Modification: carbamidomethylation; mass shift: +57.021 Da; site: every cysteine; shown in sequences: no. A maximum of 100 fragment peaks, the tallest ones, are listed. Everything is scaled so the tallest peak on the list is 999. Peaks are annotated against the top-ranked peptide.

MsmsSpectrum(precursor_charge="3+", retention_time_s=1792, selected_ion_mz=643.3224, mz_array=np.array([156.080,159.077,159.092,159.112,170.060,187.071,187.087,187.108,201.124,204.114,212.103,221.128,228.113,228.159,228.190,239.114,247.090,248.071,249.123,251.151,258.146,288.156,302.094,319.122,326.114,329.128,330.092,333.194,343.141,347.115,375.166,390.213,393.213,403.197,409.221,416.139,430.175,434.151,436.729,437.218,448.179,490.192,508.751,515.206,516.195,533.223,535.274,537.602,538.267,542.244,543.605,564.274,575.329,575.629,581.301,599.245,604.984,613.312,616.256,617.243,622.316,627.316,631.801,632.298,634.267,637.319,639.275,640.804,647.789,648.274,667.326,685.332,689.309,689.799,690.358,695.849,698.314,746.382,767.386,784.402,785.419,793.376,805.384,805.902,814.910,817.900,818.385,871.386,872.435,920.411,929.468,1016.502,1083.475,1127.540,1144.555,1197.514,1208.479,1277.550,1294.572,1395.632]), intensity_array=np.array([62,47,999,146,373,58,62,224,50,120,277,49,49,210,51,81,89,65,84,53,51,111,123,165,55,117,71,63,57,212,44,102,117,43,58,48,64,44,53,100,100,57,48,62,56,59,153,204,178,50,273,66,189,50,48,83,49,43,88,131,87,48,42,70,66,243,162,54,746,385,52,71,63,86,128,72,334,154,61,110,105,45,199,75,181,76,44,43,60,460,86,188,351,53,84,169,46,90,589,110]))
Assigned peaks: 159.077 (a2) | 187.071 (b2) | 258.146 (y2-H2O) | 393.213 (y7(2+)) | 409.221 (a4) | 436.729 (y8(2+)) | 437.218 (b4) | 508.751 (y10(2+)) | 535.274 (y5) | 538.267 (b5) | 543.605 (y15(3+)) | 564.274 (y11-NH3(2+)) | 581.301 (y16(3+)) | 604.984 (y17(3+)) | 613.312 (y12-H2O(2+)) | 622.316 (y12(2+)) | 631.801 (b12-H2O(2+)) | 632.298 (b12-NH3(2+)) | 637.319 (precursor-H2O(3+)) | 640.804 (b12(2+)) | 667.326 (b6-H2O) | 685.332 (b6) | 695.849 (y13(2+)) | 746.382 (y14(2+)) | 767.386 (b7-NH3) | 784.402 (b7) | 785.419 (y7) | 805.902 (y15-H2O(2+)) | 814.910 (y15(2+)) | 817.900 (b16-H2O(2+)) | 818.385 (b16-NH3(2+)) | 872.435 (y8) | 929.468 (y9) | 1016.502 (y10) | 1127.540 (y11-NH3) | 1144.555 (y11)
Putative IDs:
  N[Deamidated]AIHTFVQSGSHLSATEK: probable, 95%
Modified residues: deamidation on N1 | Chemical formula: C83H130N24O29 | Calculated mass: 1926.9436 Da | Explained intensity: 26% | Species: Equus caballus | Neutral mass: 1926.945 Da

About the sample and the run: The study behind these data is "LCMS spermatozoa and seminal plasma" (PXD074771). This sample is of Equus caballus origin. The sample: material: seminal plasma. enzyme=trypsin. Run on Q Exactive HF, fragmented with HCD.